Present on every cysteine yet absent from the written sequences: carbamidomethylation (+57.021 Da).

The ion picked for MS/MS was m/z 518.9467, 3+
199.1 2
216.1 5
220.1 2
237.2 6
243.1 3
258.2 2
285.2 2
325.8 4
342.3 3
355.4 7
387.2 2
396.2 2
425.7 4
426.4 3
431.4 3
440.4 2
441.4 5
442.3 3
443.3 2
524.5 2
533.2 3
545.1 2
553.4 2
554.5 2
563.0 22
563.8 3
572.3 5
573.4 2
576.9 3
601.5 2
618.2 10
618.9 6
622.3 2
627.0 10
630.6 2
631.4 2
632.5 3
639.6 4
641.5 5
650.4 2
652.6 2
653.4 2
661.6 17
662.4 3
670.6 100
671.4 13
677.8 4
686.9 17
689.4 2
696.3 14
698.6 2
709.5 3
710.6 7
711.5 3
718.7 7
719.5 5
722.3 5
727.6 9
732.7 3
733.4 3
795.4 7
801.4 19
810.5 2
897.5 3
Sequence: TNSQNLSTHLQALK
How sure: 99%
Close rivals: none close
Modified residues: none
Calculated mass: 1553.8162 Da
Precursor mass error: +1.3 ppm
Cleavages seen: 8 of 13
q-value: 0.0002
Source protein: Schlafen group 3-like DNA/RNA helicase domain-containing protein (Bd2676, Q6MJU2)
Protein positions: 150-163
Fragment ions:
216.1: b2
431.4: b4
563.0: y10²⁺
572.3: y5
573.4: y5 iso1
618.2: y11-H2O²⁺ or y11-NH3²⁺
627.0: y11²⁺
661.6: y12-H2O²⁺
670.6: y12²⁺
696.3: b13-NH3²⁺ or b13-H2O²⁺
709.5: y6
727.6: y13²⁺
810.5: y7
897.5: y8

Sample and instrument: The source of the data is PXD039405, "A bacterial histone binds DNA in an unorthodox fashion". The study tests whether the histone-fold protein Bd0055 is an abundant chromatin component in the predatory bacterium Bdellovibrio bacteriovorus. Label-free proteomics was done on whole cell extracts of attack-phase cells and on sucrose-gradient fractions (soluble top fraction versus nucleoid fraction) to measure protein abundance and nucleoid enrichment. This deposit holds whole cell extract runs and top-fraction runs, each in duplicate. Cleavage enzyme: trypsin. Ions fragmented via CID. Low-resolution MS/MS; allow 0.5 m/z on fragment masses.